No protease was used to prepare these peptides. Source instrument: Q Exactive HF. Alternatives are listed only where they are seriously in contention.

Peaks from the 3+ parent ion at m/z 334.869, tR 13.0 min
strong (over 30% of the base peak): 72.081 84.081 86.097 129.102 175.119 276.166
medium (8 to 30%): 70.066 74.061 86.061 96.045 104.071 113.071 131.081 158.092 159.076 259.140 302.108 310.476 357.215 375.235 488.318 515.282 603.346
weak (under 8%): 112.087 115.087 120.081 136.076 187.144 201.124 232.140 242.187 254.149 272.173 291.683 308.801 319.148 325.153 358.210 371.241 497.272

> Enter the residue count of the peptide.
9 residues in total.

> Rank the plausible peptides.
GTIKDIVTR [secure]

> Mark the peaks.
72.081: immonium V, 74.061: immonium T, 84.081: immonium K-NH3, 86.097: immonium L/I, 112.087: immonium R-NH3, 131.081: a2, 158.092: y1-NH3, 159.076: b2, 175.119: y1, 201.124: int. VT, 242.187: int. IK, 254.149: b3-H2O, 259.140: y2-NH3, 276.166: y2, 357.215: y6-H2O++, 358.210: y3-NH3, 375.235: y3, 488.318: y4, 497.272: b5-H2O, 515.282: b5, 603.346: y5

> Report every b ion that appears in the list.
b2 and b5.

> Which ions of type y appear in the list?
y1, y2, y3, y4 and y5.

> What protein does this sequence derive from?
Isoleucine--tRNA ligase, cytoplasmic (IARS1, P41252), residues 62 to 70.